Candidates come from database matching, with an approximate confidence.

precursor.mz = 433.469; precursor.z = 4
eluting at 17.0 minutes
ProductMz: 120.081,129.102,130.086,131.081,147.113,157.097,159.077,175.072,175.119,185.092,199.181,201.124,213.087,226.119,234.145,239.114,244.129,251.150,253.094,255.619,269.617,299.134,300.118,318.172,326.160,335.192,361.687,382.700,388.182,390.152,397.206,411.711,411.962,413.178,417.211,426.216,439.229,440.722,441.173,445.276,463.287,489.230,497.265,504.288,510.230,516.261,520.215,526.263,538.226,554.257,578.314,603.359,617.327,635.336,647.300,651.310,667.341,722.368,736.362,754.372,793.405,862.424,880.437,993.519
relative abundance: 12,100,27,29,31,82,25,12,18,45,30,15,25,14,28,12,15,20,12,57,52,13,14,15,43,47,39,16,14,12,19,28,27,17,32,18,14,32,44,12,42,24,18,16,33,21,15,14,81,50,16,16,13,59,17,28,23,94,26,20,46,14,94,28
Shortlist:
  SPDSTHLLSASGDKTSK: secure
Molecular formula: C71H119N21O29 | Calculated monoisotopic mass: 1729.8483 Da | Matched intensity: 71% | Bonds covered: 13 of 16 | Protein match: WD repeat-containing protein 1 (WDR1, O75083) | Protein positions: 243-259 | Organism: Homo sapiens | Stretches of unproven order: S4-L7
Peak labels: 147.113 [y1]; 234.145 [y2]; 335.192 [y3]; 463.287 [y4]; 578.314 [y5]; 635.336 [y6]; 318.172 [y6^2+]; 722.368 [y7]; 361.687 [y7^2+]; 793.405 [y8]; 397.206 [y8^2+]; 880.437 [y9]; 440.722 [y9^2+]; 993.519 [y10]; 497.265 [y10^2+]; 516.261 [y15^3+]; 411.711 [y16^4+]; 185.092 [b2]; 300.118 [b3]; 426.216 [b8^2+]; 129.102 [y1-H2O]; 130.086 [y1-NH3]; 445.276 [y4-H2O]; 617.327 [y6-H2O]; 862.424 [y9-H2O]; 417.211 [b8-H2O^2+]; 157.097 [a2]; 131.081 [internal-SA-CO]; 159.077 [internal-SA]; 201.124 [internal-LS]; 213.087 [internal-PD]; 239.114 [internal-TH]; 244.129 [internal-DK]; 251.150 [internal-HL]; 388.182 [internal-SGDK]; 439.229 [internal-STHL]; 441.173 [internal-DSTH]; 538.226 [internal-PDSTH]; 651.310 [internal-PDSTHL]; 411.962 [y16^4+ isotope]

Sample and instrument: The material is from Homo sapiens. Recorded for this sample: clinical group: histologically normal; time: adult; material: natural killer cells; extract: basic reversed-phase peptide fractionation; method: basic reversed-phase fractionation, LTQ Orbitrap Elite; fraction: 11. Note that fragmentation was by HCD.